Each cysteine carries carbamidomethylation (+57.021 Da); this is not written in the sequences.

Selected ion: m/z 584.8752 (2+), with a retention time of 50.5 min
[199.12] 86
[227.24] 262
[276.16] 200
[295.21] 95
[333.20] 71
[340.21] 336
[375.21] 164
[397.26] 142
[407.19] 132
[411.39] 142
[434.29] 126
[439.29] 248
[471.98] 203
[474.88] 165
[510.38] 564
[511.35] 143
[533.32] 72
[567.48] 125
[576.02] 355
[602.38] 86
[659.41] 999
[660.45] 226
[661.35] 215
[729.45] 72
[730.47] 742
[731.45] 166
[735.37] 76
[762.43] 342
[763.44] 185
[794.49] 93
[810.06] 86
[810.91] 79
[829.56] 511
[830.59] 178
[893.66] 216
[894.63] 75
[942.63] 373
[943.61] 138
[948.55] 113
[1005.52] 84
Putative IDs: {"ILIVAGNIVTR": "secure"}
Mods: none | Formula: C53H97N15O14 | Monoisotopic mass: 1167.7339 Da | Error: +1.6 ppm | Intensity explained: 76% | Cleavages seen: 7 of 10 | Order taken from the database: N7-I8, T10-R11
Assigned peaks: 276.16 is y2; 375.21 is y3; 602.38 is y5; 659.41 is y6; 730.47 is y7; 829.56 is y8; 942.63 is y9; 471.98 is y9 2+; 227.24 is b2; 340.21 is b3; 439.29 is b4; 510.38 is b5; 567.48 is b6; 794.49 is b8; 893.66 is b9; 199.12 is a2; 411.39 is a4; 576.02 is prec-H2O 2+; 511.35 is b5 isotope; 660.45 is y6 isotope; 731.45 is y7 isotope; 830.59 is y8 isotope; 894.63 is b9 isotope; 943.61 is y9 isotope

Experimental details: The sample was obtained from Cutibacterium granulosum DSM 20700. Digestion: trypsin. The mass spectrometer used was Orbitrap Fusion Lumos, with CID as the fragmentation method. Fragment tolerance: 0.5 m/z.